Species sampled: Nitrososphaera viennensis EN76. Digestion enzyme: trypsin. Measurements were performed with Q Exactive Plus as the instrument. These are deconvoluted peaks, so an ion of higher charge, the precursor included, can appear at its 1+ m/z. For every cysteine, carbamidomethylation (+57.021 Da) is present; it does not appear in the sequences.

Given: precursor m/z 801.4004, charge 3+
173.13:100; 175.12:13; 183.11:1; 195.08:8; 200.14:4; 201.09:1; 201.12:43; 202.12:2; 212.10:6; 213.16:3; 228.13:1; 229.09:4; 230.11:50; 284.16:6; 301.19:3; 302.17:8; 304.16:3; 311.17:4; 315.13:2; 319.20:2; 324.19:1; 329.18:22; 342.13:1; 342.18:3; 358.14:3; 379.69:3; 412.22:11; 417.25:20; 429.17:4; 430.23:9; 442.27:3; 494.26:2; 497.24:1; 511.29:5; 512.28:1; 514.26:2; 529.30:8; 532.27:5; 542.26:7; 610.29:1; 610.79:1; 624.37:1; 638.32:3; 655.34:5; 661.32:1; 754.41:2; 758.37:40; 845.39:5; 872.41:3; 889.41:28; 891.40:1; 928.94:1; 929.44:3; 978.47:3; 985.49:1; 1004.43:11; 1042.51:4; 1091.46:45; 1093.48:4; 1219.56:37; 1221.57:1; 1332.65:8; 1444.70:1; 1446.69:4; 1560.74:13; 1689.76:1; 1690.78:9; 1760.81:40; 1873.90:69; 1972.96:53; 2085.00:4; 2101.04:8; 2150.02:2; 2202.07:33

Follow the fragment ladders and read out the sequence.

The neutral mass is 2401.179 Da for the 3+ precursor at m/z 801.4004.

y-ion series, C-terminus onward, starting at 19.018 (water plus a proton):
y1 175.12: +156.10 = R
y2 304.16: +129.04 = E
y3 417.25: +113.09 = L/I
y4 532.27: +115.02 = D
y5 661.32: +129.05 = E
y6 758.37: +97.05 = P
y7 889.41: +131.04 = M
y8 1004.43: +115.02 = D
y9 1091.46: +87.03 = S
y10 1219.56: +128.10 = K
y11 1332.65: +113.09 = L/I
y12 1446.69: +114.04 = N
y13 1560.74: +114.05 = N
y14 1689.76: +129.02 = E
y15 1760.81: +71.05 = A
y16 1873.90: +113.09 = L/I
y17 1972.96: +99.06 = V
y18 2101.04: +128.08 = Q
y19 2202.07: +101.03 = T
From the last y ion up to MH+: 200.12 = a gap that may be L/I + S, or T + V (this step gives no order)

From the N-terminus, the b series, with one proton (1.007) as its origin:
b2 201.12: +200.11 = a gap that may be L/I + S, or T + V (this step gives no order)
b3 302.17: +101.05 = T
b4 430.23: +128.06 = Q
b5 529.30: +99.07 = V

What the steps support is <gap 200.11>TQVLAENNLKSDMPEDLER; they leave the rest open. L stands for leucine or isoleucine, which have the same mass.

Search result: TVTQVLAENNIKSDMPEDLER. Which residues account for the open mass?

200.11 Da is TV, whose residues add up to 200.116.
Total: 2401.180 Da calculated, 2401.179 Da from the precursor.

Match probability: 99%
Identified fragments:
m/z 173.13: a_2
m/z 1873.90: y_16
m/z 1972.96: y_17
m/z 230.11: int. TQ
m/z 1091.46: y_9
m/z 201.12: b_2
m/z 1760.81: y_15
m/z 758.37: y_6
m/z 1219.56: y_10
m/z 2202.07: y_19
m/z 889.41: y_7
m/z 329.18: int. VTQ
m/z 417.25: y_3
m/z 175.12: y_1
m/z 1560.74: y_13
m/z 412.22: b_4-H2O
m/z 1004.43: y_8
m/z 430.23: b_4
m/z 529.30: b_5
m/z 2101.04: y_18
m/z 302.17: b_3
m/z 1332.65: y_11
m/z 212.10: int. TQ-H2O
m/z 284.16: b_3-H2O
m/z 845.39: y_14²⁺
m/z 532.27: y_4
m/z 511.29: b_5-H2O
m/z 429.17: int. AENN
m/z 1446.69: y_12
m/z 200.14: int. QV-CO
m/z 229.09: int. NN
m/z 311.17: int. VTQ-H2O
m/z 358.14: int. ENN
m/z 304.16: y_2
m/z 379.69: y_6²⁺
m/z 213.16: int. VL
m/z 342.18: int. NNI
m/z 978.47: y_17-NH3²⁺
m/z 442.27: int. TQVL
m/z 315.13: int. AEN
m/z 514.26: y_4-H2O
m/z 928.94: y_16-NH3²⁺
m/z 228.13: int. QV
m/z 661.32: y_5
m/z 512.28: b_5-NH3
m/z 183.11: b_2-H2O
m/z 1689.76: y_14
m/z 201.09: int. AE
m/z 624.37: b_6-H2O